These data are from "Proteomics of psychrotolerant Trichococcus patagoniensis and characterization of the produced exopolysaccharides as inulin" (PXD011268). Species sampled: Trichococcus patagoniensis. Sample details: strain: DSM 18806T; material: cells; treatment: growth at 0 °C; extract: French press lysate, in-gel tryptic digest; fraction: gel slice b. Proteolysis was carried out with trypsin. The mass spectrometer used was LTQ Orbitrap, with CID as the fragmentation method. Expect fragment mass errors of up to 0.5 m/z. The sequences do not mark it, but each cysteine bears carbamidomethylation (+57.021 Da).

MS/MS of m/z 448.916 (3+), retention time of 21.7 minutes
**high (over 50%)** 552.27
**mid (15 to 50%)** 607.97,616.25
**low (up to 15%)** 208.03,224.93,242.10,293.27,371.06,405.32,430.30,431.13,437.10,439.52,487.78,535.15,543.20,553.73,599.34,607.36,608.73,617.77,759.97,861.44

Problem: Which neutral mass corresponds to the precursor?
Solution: In daltons, 1343.726, from (m/z − 1.00728) × 3.

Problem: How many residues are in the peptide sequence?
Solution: Length: 11 residues.

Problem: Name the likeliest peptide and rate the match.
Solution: IQEIFEARNPK, 99%

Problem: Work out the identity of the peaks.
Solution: 552.27: y9++; 616.25: y10++; 607.97: y10-NH3++; 487.78: y8++; 293.27: y5++; 224.93: b2-NH3+; 543.20: y9-H2O++; 607.36: y10-H2O++; 242.10: b2+

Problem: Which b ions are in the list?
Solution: b2.